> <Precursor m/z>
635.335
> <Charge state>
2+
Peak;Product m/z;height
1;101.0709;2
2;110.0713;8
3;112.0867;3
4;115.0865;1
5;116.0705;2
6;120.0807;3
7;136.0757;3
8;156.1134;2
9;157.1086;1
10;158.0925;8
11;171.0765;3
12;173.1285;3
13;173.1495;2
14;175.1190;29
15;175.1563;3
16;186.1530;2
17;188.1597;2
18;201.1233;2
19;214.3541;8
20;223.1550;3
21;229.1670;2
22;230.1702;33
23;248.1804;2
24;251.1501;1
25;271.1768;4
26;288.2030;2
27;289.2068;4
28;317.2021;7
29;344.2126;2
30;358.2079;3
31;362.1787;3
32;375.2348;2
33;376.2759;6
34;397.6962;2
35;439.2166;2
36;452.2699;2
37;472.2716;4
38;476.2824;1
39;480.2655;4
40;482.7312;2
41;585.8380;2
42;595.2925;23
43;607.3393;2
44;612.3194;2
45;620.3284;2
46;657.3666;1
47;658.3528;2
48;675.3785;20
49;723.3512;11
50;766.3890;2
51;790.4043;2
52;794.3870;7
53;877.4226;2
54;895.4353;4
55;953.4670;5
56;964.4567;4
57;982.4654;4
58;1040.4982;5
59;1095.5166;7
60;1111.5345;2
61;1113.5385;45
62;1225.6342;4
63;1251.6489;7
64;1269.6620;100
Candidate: (tmt)-SYDQATSLR
Est. probability: 0.99
PTMs: a TMT 6/10/11-plex tag on the N-terminus
Theoretical neutral mass: 1268.6564 Da
Intensity explained: 67%
Bond coverage: 8 of 8
From protein: Carbonic anhydrase 2 (CA2, P00918)
Position in protein: 50-58
Precursor neutral mass: 1268.655 Da
Order not fixed by the main ion series: none
Ions assigned: parent 1269.66, cleaved tag 230.17, y(1) 175.12, b(3) 595.29, y(6) 675.38, b(4) 723.35, y(1)-NH3 158.09, b(5) 794.39, b(1) 317.20, y(8) 953.47, b(7)-H2O 964.46, b(6) 895.44, a(1) 289.21, b(2) 480.27, b(7) 982.47, y(2)-NH3 271.18, y(3)-NH3 358.21, imm Y 136.08, imm R-NH3 112.09, b(6)-H2O 877.42, y(2) 288.20, y(7) 790.40, imm Q 101.07, y(3) 375.23, a(5) 766.39, a(2) 452.27, y(6)-NH3 658.35, y(6)-H2O 657.37, y(1)-H2O 157.11, y(4) 476.28

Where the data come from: Material from Homo sapiens was analysed. Conditions of this sample: material: esophageal biopsy; multiplexed: Barrett's esophagus, paired adjacent normal and non-Barrett's control biopsies. Cleavage enzyme: trypsin. Instrument | Q Exactive HF-X. The peak lists were processed by MaxQuant, which moves fragments of known charge to their 1+ m/z.